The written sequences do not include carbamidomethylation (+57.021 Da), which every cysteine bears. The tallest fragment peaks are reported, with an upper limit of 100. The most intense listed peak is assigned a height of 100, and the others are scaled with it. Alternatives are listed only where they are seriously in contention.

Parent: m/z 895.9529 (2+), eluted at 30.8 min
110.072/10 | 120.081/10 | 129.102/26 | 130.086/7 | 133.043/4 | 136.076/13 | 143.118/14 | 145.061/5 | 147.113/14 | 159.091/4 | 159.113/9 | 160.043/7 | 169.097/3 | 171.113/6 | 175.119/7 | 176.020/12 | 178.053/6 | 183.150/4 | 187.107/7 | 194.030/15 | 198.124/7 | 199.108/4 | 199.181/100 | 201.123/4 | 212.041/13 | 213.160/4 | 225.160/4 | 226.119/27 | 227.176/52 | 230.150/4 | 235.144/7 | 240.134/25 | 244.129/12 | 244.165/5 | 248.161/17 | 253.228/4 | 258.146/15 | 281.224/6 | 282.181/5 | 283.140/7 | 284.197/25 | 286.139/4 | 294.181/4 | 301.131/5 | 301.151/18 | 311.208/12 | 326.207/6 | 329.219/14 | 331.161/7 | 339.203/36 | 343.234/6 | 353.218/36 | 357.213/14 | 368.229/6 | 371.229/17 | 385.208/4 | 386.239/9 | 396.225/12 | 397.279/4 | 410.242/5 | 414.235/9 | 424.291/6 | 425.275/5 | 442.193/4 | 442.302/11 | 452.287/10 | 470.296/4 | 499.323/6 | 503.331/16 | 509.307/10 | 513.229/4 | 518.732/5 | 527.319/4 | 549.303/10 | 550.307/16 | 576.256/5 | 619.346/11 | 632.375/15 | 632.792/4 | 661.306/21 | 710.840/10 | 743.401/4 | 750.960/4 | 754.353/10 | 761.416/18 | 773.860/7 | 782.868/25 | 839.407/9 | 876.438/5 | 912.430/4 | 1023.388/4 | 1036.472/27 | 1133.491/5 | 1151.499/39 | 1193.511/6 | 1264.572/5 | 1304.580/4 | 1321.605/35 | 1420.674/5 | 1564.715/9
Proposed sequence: ILGSVGIDCDEERVTK
Confidence in the match: 99%
Chemical formula: C74H127N21O28S
Theoretical neutral mass: 1789.8880 Da
Share of listed intensity explained: 70%
Bonds covered: 14 of 15
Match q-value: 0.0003
Annotated peaks:
129.102 y1-18
130.086 y1-17
133.043 imm(C(cam))
143.118 internal LG-28
145.061 internal GS
147.113 y1
159.113 internal SV-28
169.097 internal SV-18
171.113 internal LG
187.107 internal SV
199.181 a2
201.123 internal VT
226.119 internal GSV-18
227.176 b2
230.150 y2-18
240.134 internal LGS-18
244.129 internal GSV
248.161 y2
258.146 internal LGS
284.197 b3
286.139 internal GID
301.151 internal GSVG
329.219 y3-18
343.234 a4
353.218 b4-18
357.213 internal LGSV
371.229 b4
385.208 internal VGID
442.302 a5
452.287 b5-18
470.296 b5
499.323 a6
503.331 y4
509.307 b6-18
527.319 b6
576.256 y9^2+
632.375 y5
632.792 y10^2+
661.306 y11^2+
710.840 y12^2+
743.401 y6-18
754.353 y13^2+
761.416 y6
773.860 y14-18^2+
782.868 y14^2+
839.407 y15^2+
876.438 y7
1036.472 y8
1133.491 y9-18
1151.499 y9
1264.572 y10
1304.580 y11-17
1321.605 y11
1420.674 y12
1564.715 y14

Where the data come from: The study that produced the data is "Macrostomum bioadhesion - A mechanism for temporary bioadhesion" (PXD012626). Source organism: Macrostomum lignano. The sample: strain: DV1. The digesting enzyme was trypsin. Which instrument and fragmentation? Q Exactive and HCD.